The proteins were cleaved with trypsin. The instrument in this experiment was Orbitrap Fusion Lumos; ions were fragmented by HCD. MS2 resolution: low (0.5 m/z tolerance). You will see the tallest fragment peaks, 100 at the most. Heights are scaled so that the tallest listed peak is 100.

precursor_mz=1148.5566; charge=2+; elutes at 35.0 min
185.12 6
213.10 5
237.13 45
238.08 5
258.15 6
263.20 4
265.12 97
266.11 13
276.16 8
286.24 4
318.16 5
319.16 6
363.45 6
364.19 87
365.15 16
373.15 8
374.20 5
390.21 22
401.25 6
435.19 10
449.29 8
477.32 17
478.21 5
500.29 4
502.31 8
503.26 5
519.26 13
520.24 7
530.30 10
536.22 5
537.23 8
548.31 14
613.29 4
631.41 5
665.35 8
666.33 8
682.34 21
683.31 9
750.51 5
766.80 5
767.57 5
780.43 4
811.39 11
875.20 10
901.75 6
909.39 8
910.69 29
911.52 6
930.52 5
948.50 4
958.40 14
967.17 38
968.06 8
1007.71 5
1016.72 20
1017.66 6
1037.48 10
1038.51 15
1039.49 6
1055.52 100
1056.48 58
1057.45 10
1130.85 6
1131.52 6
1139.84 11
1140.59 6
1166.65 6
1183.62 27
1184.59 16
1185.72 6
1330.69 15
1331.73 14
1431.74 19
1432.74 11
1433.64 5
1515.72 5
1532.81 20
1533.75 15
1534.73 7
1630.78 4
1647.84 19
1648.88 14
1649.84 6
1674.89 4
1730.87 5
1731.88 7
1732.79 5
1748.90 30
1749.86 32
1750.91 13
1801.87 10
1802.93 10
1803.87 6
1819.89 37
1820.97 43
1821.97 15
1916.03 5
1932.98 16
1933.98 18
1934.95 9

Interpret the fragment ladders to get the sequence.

The precursor ion (m/z 1148.5566, charge 2+) has a neutral mass of 2295.099 Da.

y ladder (C-terminus first), start = water + proton (19.018):
y2 276.16: +257.14 = a gap consistent with A + W, or E + K/Q, or R + T
y3 390.21: +114.05 = N
y4 519.26: +129.05 = E
y5 682.34: +163.08 = Y
y6 811.39: +129.05 = E
y7 958.40: +147.01 = F
y8 1055.52: +97.12 = P
y9 1183.62: +128.10 = K/Q
y10 1330.69: +147.07 = F
y11 1431.74: +101.05 = T
y12 1532.81: +101.07 = T
y13 1647.84: +115.03 = D
y14 1748.90: +101.06 = T
y15 1819.89: +70.99 = A
y16 1932.98: +113.09 = L/I
From the final y ion to the whole peptide (MH+): 363.13 = an unresolved gap

Stepping through the b ions from the N-terminus, beginning from a proton (1.007):
b2 265.12: +264.11 = a gap consistent with T + Y
b3 364.19: +99.07 = V
b4 477.32: +113.13 = L/I
b5 548.31: +70.99 = A

So far the sequence reads [264.11]VLATDTTF(K/Q)PFEYEN[257.14], with masses in place of the unread parts. I and L are not distinguished.

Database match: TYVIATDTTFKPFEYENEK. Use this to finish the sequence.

- TY: calculated 264.111, observed 264.11
- EK: calculated 257.138, observed 257.14
The peptide's calculated mass is 2295.095 Da.

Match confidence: near certain
Explained peaks: a2 237.13 | y2-H2O 258.15 | b2 265.12 | y2 276.16 | b3 364.19 | b3 M+1 365.15 | y3-NH3 373.15 | y3 390.21 | a4 449.29 | b4 477.32 | b4 M+1 478.21 | y4-NH3 502.31 | y4 519.26 | b5-H2O 530.30 | b5 548.31 | b6-H2O 631.41 | y5-NH3 665.35 | y5 682.34 | y5 M+1 683.31 | y6 811.39 | y14++ 875.20 | y15++ 910.69 | b9-H2O 948.50 | y7 958.40 | y16++ 967.17 | y17++ 1016.72 | y8-H2O 1037.48 | y8-NH3 1038.51 | y8-NH3 M+1 1039.49 | y8 1055.52 | y8 M+1 1056.48 | parent-H2O++ 1139.84 | y9-NH3 1166.65 | y9 1183.62 | y9 M+1 1184.59 | y10 1330.69 | y10 M+1 1331.73 | y11 1431.74 | y11 M+1 1432.74 | y12-NH3 1515.72 | y12 1532.81 | y12 M+1 1533.75 | y13-NH3 1630.78 | y13 1647.84 | y13 M+1 1648.88 | y14-H2O 1730.87 | y14-NH3 1731.88 | y14-NH3 M+1 1732.79 | y14 1748.90 | y14 M+1 1749.86 | y15-H2O 1801.87 | y15-H2O M+1 1802.93 | y15 1819.89 | y15 M+1 1820.97 | y16-NH3 1916.03 | y16 1932.98 | y16 M+1 1933.98